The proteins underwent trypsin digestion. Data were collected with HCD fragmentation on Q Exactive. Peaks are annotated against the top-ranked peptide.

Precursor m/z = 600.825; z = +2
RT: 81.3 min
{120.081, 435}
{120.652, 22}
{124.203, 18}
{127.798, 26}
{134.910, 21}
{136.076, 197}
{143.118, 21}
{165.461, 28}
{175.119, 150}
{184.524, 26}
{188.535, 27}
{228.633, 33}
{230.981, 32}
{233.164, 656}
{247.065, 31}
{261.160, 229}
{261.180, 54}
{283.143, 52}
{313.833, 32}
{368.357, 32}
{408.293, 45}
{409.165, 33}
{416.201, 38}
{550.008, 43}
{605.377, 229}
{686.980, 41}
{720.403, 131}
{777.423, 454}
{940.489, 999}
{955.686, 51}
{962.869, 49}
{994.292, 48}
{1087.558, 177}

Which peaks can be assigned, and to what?
175.12 [y1 +R], 605.38 [y5], 720.40 [y6 +D], 777.42 [y7 +G], 940.49 [y8 +Y], 1087.56 [y9 +F], 261.16 [b2 +IF], 233.16 [a2], 120.08 [imm F], 136.08 [imm Y]

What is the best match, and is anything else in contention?
IFYGDFLAVR (99%)

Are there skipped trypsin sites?
Missed cleavages: none.

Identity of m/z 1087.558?
What appears at m/z 1087.558 is y9, namely the last 9 residues (FYGDFLAVR), charge 1+.

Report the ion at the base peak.
The signal at m/z 940.489 corresponds to y8, namely the last 8 residues (YGDFLAVR), charge 1+.